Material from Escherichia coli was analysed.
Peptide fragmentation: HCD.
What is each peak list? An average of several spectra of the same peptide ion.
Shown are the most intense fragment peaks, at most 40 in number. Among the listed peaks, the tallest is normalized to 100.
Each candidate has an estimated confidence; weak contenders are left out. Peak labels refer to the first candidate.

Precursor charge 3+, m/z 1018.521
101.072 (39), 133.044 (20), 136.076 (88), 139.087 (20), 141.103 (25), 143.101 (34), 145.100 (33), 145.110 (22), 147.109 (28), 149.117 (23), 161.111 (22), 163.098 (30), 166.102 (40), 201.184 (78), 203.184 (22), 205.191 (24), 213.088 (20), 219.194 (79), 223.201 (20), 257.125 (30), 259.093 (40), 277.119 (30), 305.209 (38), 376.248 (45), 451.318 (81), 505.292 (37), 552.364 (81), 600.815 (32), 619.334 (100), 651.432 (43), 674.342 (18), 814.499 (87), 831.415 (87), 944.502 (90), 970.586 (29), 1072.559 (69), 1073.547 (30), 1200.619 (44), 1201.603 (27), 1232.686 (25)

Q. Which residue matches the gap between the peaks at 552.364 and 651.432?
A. The interval measures 99.068 and matches valine (V), residue mass 99.068.

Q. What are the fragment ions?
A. 451.318 is y_1 | 552.364 is y_2 | 651.432 is y_3 | 814.499 is y_4 | 970.586 is y_6 | 376.248 is b_1 | 505.292 is b_2 | 619.334 is b_3 | 831.415 is b_5 | 944.502 is b_6 | 1072.559 is b_7 | 1200.619 is b_8 | 213.088 is int(PD) | 257.125 is int(QQ) | 277.119 is int(FE) | 101.072 is immonium Q | 133.044 is immonium C(cam) | 136.076 is immonium Y | 305.209 is tag ion | 1073.547 is b_7 iso1 | 1201.603 is b_8 iso1

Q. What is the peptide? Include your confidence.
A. {"[iTRAQ8plex]-AENPDIQQFEC[Carbamidomethyl]SVFNGVYVTK[iTRAQ8plex]": "99%"}

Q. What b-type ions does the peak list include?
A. b1, b2, b3, b5, b6, b7 and b8.

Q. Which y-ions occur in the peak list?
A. y1, y2, y3, y4 and y6.

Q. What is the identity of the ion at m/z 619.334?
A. Peak m/z 619.334 -> b_3: the first 3 residues (AEN), charge 1+.

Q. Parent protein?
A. Amidophosphoribosyltransferase (purF, P0AG16), residues 449 to 469.